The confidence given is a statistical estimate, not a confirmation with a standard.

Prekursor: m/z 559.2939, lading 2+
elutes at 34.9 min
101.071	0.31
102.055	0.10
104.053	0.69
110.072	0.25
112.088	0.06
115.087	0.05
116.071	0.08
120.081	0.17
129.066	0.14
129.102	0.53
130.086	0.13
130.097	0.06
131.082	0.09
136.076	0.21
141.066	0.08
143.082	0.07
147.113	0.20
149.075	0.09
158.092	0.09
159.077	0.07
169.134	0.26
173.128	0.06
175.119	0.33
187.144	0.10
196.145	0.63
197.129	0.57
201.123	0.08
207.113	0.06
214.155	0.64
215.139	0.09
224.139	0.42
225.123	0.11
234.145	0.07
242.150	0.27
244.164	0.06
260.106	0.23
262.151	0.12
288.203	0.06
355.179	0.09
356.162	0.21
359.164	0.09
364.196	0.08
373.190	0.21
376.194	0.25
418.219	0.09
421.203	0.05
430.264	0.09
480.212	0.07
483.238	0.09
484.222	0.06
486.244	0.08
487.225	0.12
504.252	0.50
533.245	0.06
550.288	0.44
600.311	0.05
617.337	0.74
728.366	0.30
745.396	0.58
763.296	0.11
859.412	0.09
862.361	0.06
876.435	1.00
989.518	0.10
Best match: QLMQLQNSR
Confidence: very high
Modified residues: none
Elemental formula: C45H80N16O15S
Mass error: +2.0 ppm
Matched intensity: 63%
Bonds covered: 8 of 8
Protein's organism: Drosophila melanogaster
Observed mass: 1116.573 Da
Stretches of unproven order: none
Peak assignments: 876.435 y7; 617.337 y5; 104.053 imm. M; 214.155 a2; 745.396 y6; 504.252 y4; 550.288 p-H2O(2+); 224.139 b2-H2O; 175.119 y1; 101.071 a1; 728.366 y6-NH3; 242.150 b2; 376.194 y3; 260.106 int(MQ); 373.190 b3; 356.162 b3-NH3; 487.225 y4-NH3; 262.151 y2; 225.123 b2-NH3; 989.518 y8; 158.092 y1-NH3; 483.238 b4-H2O; 355.179 b3-H2O; 859.412 y7-NH3; 359.164 y3-NH3; 364.196 y6-H2O(2+); 486.244 y4-H2O; 112.088 imm. R-NH3; 484.222 b4-NH3; 600.311 y5-NH3

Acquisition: Sample from Drosophila melanogaster. Enzymatic digestion was performed using trypsin. Spectra from Q Exactive, fragmentation method HCD.